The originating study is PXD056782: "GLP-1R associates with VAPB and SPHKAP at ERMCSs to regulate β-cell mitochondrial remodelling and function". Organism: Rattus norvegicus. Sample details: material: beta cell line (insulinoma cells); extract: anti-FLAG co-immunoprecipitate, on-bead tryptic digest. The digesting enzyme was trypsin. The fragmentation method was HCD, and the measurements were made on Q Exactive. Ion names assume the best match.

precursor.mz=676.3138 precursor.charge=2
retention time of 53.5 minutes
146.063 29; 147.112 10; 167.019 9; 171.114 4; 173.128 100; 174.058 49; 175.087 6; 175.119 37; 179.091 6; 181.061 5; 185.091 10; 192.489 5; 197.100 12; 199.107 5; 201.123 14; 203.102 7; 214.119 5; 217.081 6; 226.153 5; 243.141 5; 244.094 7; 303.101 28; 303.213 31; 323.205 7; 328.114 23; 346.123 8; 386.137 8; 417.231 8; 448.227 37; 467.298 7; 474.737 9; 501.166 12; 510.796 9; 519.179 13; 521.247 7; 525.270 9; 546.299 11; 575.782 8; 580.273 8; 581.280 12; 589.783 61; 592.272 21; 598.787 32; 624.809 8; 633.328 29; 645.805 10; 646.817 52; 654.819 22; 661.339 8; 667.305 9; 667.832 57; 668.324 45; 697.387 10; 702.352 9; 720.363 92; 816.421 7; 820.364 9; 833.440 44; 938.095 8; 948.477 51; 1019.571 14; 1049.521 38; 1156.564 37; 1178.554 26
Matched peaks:
mz,ion
147.112,y1 +K
303.213,y2 +R
546.299,y4 +QD
633.328,y5 +S
720.363,y6 +S
833.440,y7 +L
417.231,y7^2
948.477,y8 +D
474.737,y8^2
1049.521,y9 +T
525.270,y9^2
1178.554,y10 +E
589.783,y10^2
174.058,b1 +[+42.0106]-M
303.101,b2 +E
519.179,b4 +TD
702.352,y6-H2O
816.421,y7-NH3
581.280,y10-NH3^2
386.137,b3-H2O
501.166,b4-H2O
146.063,a1
667.305,precursor-H2O^2
173.128,LS-CO internal
201.123,LS internal
217.081,TD internal
244.094,QD internal
328.114,ETD-H2O internal
346.123,ETD internal
Leading candidate: [+42.0106]-METDLSSQDRK [99%]
PTMs: acetylation on the N-terminus
Formula: C53H90N16O23S
Mass error: +3.3 ppm
Share of listed intensity explained: 59%
Backbone bonds with an ion: 9 of 10
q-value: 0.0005
Precursor neutral mass: 1350.613 Da